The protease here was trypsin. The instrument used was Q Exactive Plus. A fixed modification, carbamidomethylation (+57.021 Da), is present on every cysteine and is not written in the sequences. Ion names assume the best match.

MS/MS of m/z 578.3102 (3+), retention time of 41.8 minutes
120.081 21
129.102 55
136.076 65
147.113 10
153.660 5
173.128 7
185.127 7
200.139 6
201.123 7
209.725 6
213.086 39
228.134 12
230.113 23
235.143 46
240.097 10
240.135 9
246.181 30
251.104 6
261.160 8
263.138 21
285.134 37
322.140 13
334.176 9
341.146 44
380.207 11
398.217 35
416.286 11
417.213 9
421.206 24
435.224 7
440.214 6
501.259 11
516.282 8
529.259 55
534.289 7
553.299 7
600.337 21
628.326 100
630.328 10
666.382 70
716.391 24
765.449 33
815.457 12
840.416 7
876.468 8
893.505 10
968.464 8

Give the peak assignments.
147.113 = y1 +K | 246.181 = y2 +V | 173.128 = y3^2+ +V | 416.286 = y4 +A | 666.382 = y6 +SY | 765.449 = y7 +V | 893.505 = y8 +Q | 553.299 = y10^2+ +PD | 285.134 = b2 +HF | 398.217 = b3 +L | 529.259 = b4 +M | 628.326 = b5 +V | 968.464 = b8 +PDQ | 129.102 = y1-H2O | 380.207 = b3-H2O | 200.139 = internal QV-CO | 213.086 = internal PD | 228.134 = internal QV | 251.104 = internal SY | 261.160 = internal FL | 322.140 = internal SYA | 334.176 = internal YAV | 341.146 = internal PDQ | 421.206 = internal VSYA | 440.214 = internal VPDQ | 120.081 = immonium F | 136.076 = immonium Y

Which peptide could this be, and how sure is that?
- HFLMVPDQVSYAVVK (very high)